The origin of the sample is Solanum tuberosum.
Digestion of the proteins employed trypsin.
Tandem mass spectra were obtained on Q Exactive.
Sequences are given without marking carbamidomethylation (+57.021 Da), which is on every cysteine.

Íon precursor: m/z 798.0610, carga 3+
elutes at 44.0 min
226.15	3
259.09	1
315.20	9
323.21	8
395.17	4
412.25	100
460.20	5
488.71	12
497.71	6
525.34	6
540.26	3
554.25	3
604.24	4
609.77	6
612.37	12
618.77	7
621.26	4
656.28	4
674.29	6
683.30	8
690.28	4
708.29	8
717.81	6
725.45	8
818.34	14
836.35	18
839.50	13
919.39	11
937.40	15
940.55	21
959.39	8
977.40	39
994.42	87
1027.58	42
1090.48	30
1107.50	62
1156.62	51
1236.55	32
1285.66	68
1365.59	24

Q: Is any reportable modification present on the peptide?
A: Negative.

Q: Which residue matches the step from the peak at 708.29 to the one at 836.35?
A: Between the peaks lies a gap of 128.06, matching glutamine (Q), for which the residue mass is 128.06.

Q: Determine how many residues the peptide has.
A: Its length is 22 residues.

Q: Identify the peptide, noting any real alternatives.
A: QEHPESQTGIEESTNLSLPPKA
P(correct): 98%

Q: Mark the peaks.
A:
* 412.25 = y4+
* 994.42 = b9+
* 1285.66 = y12+
* 1107.50 = b10+
* 1156.62 = y11+
* 1027.58 = y10+
* 977.40 = b9-NH3+
* 1236.55 = b11+
* 1090.48 = b10-NH3+
* 1365.59 = b12+
* 940.55 = y9+
* 836.35 = b7+
* 937.40 = b8+
* 818.34 = b7-H2O+
* 839.50 = y8+
* 488.71 = b9-H2O++
* 612.37 = y6+
* 919.39 = b8-H2O+
* 315.20 = y3+
* 683.30 = b12++
* 708.29 = b6+
* 725.45 = y7+
* 323.21 = internal-PPK
* 618.77 = b11++
* 525.34 = y5+
* 717.81 = b13-H2O++
* 497.71 = b9++
* 609.77 = b11-H2O++
* 674.29 = b12-H2O++
* 460.20 = b8-H2O++
* 395.17 = b3+
* 604.24 = b5-NH3+
* 690.28 = b6-H2O+
* 621.26 = b5+
* 554.25 = b10++
* 226.15 = internal-PK
* 259.09 = internal-EE

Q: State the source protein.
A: Nucleic acid binding protein (LOC102601596, M1CKN2), residues 319 to 340.

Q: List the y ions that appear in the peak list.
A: y3, y4, y5, y6, y7, y8, y9, y10, y11 and y12.

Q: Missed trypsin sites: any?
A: Missed cleavages: 1; C-terminal to K21.